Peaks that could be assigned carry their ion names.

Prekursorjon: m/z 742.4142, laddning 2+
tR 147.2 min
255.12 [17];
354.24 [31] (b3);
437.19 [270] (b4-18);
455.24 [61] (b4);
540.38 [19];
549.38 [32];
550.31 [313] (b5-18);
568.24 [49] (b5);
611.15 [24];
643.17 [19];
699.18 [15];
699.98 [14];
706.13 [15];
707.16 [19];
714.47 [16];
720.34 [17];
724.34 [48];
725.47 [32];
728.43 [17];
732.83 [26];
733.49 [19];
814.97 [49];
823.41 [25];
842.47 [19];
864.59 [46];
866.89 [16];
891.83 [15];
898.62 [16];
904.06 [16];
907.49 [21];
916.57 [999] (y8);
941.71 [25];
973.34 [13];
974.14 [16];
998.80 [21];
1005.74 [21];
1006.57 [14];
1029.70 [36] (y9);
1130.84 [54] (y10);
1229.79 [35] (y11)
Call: (+26.02)-VEVTIPMTDLALR 35%

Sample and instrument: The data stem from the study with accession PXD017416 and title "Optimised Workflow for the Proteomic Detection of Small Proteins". Species: Bacillus subtilis subsp. subtilis str. 168. Enzyme used for proteolysis: trypsin. Method used for fragmentation: CID. Fragments were measured at unit resolution, so match them within 0.5 m/z.